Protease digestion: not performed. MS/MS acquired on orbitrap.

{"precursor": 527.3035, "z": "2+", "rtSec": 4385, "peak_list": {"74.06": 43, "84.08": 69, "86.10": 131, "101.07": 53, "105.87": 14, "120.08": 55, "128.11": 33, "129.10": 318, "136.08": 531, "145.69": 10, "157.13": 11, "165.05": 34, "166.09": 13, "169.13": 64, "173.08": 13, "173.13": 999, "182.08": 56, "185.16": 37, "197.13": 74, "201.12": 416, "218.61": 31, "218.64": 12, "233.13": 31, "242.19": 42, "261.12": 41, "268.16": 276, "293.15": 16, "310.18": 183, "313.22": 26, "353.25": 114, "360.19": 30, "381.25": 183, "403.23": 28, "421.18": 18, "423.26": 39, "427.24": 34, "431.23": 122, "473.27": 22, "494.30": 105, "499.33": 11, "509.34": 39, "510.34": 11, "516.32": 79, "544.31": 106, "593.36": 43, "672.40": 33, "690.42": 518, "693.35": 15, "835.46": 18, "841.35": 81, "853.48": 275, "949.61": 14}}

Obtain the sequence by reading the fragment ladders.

The precursor's neutral mass is 1052.592 Da, given m/z 527.3035 and charge 2+.

y series from the C-terminal end, starting value H2O + H+ (19.018):
y1 182.08: +163.06 = Y
y2 310.18: +128.10 = K
y3 423.26: +113.08 = L/I
y4 494.30: +71.04 = A
y5 593.36: +99.06 = V
y6 690.42: +97.06 = P
y7 853.48: +163.06 = Y
Difference between MH+ and the last y ion: 200.12 = a gap that could be L/I + S, or T + V

From these steps alone: {200.12}YPVALKY. Read L as L or I.

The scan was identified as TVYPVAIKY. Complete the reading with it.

200.12 Da is TV, whose residues add up to 200.116.
The peptide's calculated mass is 1052.591 Da.

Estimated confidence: 0.99
Annotation: a1 at 74.06, imm K-NH3 at 84.08, imm L/I at 86.10, imm Y at 136.08, int(PV-CO) at 169.13, a2 at 173.13, y1 at 182.08, int(PV) at 197.13, b2 at 201.12, int(YP-CO) at 233.13, int(IK) at 242.19, int(YP) at 261.12, int(PVA) at 268.16, y2-NH3 at 293.15, y2 at 310.18, int(AIK) at 313.22, int(VYP) at 360.19, int(PVAI) at 381.25, y3 at 423.26, y7^2 at 427.24, int(YPVA) at 431.23, y4 at 494.30, int(PVAIK) at 509.34, y5 at 593.36, y6 at 690.42, y7 at 853.48